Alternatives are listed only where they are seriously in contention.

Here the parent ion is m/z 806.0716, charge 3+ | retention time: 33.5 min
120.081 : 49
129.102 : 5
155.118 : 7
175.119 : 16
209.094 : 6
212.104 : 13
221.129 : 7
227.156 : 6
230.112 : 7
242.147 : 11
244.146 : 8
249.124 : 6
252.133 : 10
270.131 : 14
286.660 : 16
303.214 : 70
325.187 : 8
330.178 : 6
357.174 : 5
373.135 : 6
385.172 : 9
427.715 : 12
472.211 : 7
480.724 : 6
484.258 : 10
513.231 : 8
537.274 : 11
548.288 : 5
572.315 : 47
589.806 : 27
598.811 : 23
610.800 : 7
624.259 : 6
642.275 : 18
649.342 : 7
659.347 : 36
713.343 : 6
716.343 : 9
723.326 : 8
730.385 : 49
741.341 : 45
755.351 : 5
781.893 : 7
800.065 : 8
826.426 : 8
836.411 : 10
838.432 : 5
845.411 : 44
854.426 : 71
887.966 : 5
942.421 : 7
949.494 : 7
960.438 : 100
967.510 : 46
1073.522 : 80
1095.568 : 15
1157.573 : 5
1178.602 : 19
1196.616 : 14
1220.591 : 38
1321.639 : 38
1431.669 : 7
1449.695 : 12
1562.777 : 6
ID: (+26.02)-DKDQEVLLQTFLDDASPGDKR
Chance of being right: 85%
Precursor mass error: +0.5 ppm
Matched intensity: 93%
Backbone bonds with an ion: 16 of 20
Species: Homo sapiens
Neutral mass: 2415.193 Da
Order taken from the database: D1-D3, P17-D19
Explained peaks: 120.08 immonium F, 175.12 y1, 212.10 internal QT-H2O, 221.13 internal TF-CO, 230.11 internal QT, 242.15 a2, 249.12 internal TF, 252.13 b2-H2O, 286.66 y5^2+, 303.21 y2, 330.18 y6^2+, 357.17 a3, 373.14 internal DQE, 385.17 b3, 427.72 b7^2+, 472.21 y9-NH3^2+, 480.72 y9^2+, 484.26 b8^2+, 513.23 b4, 548.29 b9^2+, 572.32 y5, 589.81 b10-H2O^2+, 598.81 b10^2+, 610.80 y11^2+, 624.26 b5-H2O, 642.28 b5, 659.35 y6, 713.34 a6, 716.34 y13-H2O^2+, 723.33 b6-H2O, 730.39 y7, 741.34 b6, 781.89 y14^2+, 800.07 precursor-H2O^3+, 826.43 a7, 836.41 b7-H2O, 838.43 y15^2+, 845.41 y8, 854.43 b7, 887.97 y16^2+, 942.42 y9-H2O, 949.49 b8-H2O, 960.44 y9, 967.51 b8, 1073.52 y10, 1095.57 b9, 1178.60 b10-H2O, 1196.62 b10, 1220.59 y11, 1321.64 y12, 1449.70 y13, 1562.78 y14

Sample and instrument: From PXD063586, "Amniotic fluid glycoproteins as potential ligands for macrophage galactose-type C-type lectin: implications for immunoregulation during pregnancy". Source species: Homo sapiens. Conditions of this sample: material: amniotic fluid. For digestion, trypsin was used. The instrument in this experiment was Orbitrap Exploris 480.